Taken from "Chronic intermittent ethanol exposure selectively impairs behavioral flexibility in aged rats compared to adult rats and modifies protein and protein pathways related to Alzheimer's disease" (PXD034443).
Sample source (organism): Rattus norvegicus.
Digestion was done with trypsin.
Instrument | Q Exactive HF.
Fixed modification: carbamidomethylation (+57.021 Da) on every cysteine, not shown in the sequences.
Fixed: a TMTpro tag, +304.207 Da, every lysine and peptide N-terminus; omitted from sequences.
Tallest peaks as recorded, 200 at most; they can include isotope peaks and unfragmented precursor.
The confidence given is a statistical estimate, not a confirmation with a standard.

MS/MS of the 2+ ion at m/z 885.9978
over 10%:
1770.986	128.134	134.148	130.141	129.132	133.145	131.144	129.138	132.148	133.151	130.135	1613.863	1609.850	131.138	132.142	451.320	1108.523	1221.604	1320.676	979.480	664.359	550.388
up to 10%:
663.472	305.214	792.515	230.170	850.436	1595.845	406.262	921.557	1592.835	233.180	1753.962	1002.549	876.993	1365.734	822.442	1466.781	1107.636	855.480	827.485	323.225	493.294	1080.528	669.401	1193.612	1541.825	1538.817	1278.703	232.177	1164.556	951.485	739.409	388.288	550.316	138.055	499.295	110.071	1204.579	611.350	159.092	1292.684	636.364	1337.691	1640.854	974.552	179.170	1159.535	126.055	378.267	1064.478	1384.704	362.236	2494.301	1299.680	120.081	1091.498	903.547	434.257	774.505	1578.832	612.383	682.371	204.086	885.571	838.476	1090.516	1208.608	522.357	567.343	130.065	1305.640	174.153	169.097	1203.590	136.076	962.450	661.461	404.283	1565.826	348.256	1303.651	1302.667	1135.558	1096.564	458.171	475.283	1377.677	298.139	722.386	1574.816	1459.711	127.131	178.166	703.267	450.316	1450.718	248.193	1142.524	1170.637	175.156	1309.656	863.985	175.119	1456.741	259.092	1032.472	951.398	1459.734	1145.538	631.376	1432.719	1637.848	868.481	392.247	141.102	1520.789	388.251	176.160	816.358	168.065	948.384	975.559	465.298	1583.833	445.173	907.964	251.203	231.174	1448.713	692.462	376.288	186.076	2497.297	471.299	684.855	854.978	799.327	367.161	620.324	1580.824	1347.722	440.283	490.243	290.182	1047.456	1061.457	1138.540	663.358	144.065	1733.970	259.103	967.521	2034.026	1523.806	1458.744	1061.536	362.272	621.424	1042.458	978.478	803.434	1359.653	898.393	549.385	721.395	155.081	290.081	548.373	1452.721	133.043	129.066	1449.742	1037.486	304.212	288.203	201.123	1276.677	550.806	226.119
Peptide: TSGNWEELVK
Estimated confidence: firm
Mods: only the fixed ones | Chemical formula: C67[13C]14H129N15[15N]4O24 | Monoisotopic mass: 1769.9809 Da | Error: +0.1 ppm | Cleavages seen: 9 of 9 | Source protein: Clathrin heavy chain 1 (Cltc, P11442) | Protein positions: 1146-1155
Labelled peaks: {"127.131": "tag reporter", "128.134": "tag reporter", "129.132": "tag reporter", "129.138": "tag reporter", "130.135": "tag reporter", "130.141": "tag reporter", "131.138": "tag reporter", "131.144": "tag reporter", "132.142": "tag reporter", "132.148": "tag reporter", "133.145": "tag reporter", "133.151": "tag reporter", "134.148": "tag reporter", "159.092": "imm(W)", "259.103": "internal SGN", "305.214": "whole tag", "378.267": "a1", "406.262": "b1", "445.173": "internal WEE", "451.320": "y1", "465.298": "a2", "475.283": "b2-H2O", "493.294": "b2", "550.316": "b3", "550.388": "y2", "611.350": "y7^2", "636.364": "a4", "663.472": "y3", "664.359": "b4", "774.505": "y4-H2O", "792.515": "y4", "822.442": "a5", "850.436": "b5", "876.993": "prec-H2O^2", "903.547": "y5-H2O", "921.557": "y5", "951.485": "a6", "962.450": "b6-NH3", "979.480": "b6", "1080.528": "a7", "1090.516": "b7-H2O", "1091.498": "b7-NH3", "1107.636": "y6", "1108.523": "b7", "1193.612": "a8", "1203.590": "b8-H2O", "1204.579": "b8-NH3", "1221.604": "b8", "1278.703": "y8", "1292.684": "a9", "1302.667": "b9-H2O", "1303.651": "b9-NH3", "1320.676": "b9", "1347.722": "y9-H2O", "1365.734": "y9", "1770.986": "prec"}